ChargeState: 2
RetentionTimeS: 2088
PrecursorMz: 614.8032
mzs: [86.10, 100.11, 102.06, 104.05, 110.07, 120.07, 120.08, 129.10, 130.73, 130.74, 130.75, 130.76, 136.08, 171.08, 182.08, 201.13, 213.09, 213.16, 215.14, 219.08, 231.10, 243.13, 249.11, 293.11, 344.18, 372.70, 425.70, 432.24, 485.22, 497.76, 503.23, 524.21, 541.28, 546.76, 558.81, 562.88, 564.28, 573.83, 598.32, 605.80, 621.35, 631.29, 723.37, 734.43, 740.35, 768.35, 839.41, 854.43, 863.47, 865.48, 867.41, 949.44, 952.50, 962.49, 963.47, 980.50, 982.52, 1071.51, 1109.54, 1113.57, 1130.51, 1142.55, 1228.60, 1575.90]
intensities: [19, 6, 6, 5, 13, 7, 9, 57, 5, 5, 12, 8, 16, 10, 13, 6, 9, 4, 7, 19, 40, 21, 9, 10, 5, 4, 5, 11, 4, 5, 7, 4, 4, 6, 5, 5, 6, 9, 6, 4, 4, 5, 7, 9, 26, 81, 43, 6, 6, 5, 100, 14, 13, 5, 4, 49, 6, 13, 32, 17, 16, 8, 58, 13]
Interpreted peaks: 86.10 (Imm-L/I) | 102.06 (y1-H2O) | 104.05 (Imm-M) | 110.07 (Imm-H) | 120.07 (y1) | 213.16 (internal VI) | 215.14 (internal IE-CO) | 219.08 (a2) | 231.10 (y2-H2O) | 243.13 (internal IE) | 249.11 (y2) | 344.18 (y3-H2O) | 425.70 (b7-NH3++) | 485.22 (b4-H2O) | 503.23 (b4) | 546.76 (b9-NH3++) | 598.32 (y5) | 605.80 (precursor-H2O++) | 631.29 (b5) | 740.35 (a6) | 768.35 (b6) | 839.41 (a7) | 854.43 (y7) | 867.41 (b7) | 952.50 (a8) | 962.49 (b8-H2O) | 963.47 (b8-NH3) | 980.50 (b8) | 982.52 (y8) | 1109.54 (b9) | 1113.57 (y9) | 1228.60 (precursor)
Top candidate: DMKQQHVIET - 0.99
Theoretical neutral mass: 1227.5918 Da; Precursor error: +0.1 ppm; Share of listed intensity explained: 67%; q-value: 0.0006; Taxon: Homo sapiens; Observed mass: 1227.592 Da; Stretches of unproven order: none

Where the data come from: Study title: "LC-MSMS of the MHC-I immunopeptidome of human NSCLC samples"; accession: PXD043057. The origin of the sample is Homo sapiens. Sample details: material: lung tumor tissue; clinical group: non-small cell lung carcinoma; extract: MHC class I immunoprecipitation (W6/32), eluted peptides. Note that the peptides were measured with no protease digestion. Analysis was carried out on orbitrap.